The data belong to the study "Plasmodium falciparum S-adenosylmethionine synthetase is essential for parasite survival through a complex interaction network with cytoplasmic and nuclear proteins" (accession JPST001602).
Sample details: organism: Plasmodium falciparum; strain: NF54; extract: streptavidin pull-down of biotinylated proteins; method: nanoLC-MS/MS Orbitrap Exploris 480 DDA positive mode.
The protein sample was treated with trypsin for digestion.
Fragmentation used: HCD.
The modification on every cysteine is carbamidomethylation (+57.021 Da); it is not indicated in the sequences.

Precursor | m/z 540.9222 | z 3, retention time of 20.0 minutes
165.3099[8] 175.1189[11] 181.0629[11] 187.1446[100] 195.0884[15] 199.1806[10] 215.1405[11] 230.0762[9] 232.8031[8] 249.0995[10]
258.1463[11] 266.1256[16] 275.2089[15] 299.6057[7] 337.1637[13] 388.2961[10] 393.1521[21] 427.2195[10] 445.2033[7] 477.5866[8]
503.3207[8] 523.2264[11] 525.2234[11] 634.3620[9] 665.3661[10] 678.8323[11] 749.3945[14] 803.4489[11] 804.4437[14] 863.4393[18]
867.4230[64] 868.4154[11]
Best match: QDALDNTNDMDLKK
Match confidence: very likely
Mods: none | Intensity explained: 17% | Bonds covered: 6 of 13 | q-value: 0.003 | Measured neutral mass: 1619.745 Da | Order not shown by the fragments: Q1-T7
Interpreted peaks:
165.3099[8] [?] 175.1189[11] [?] 181.0629[11] [?] 187.1446[100] [?] 195.0884[15] [?] 199.1806[10] [?] 215.1405[11] [?] 230.0762[9] [?] 232.8031[8] [?] 249.0995[10] [?]
258.1463[11] [?] 266.1256[16] [?] 275.2089[15] [y(2)] 299.6057[7] [?] 337.1637[13] [?] 388.2961[10] [y(3)] 393.1521[21] [?] 427.2195[10] [?] 445.2033[7] [?] 477.5866[8] [?]
503.3207[8] [y(4)] 523.2264[11] [?] 525.2234[11] [b(5)-H2O] 634.3620[9] [y(5)] 665.3661[10] [?] 678.8323[11] [?] 749.3945[14] [y(6)] 803.4489[11] [?] 804.4437[14] [?] 863.4393[18] [y(7)]
867.4230[64] [?] 868.4154[11] [?]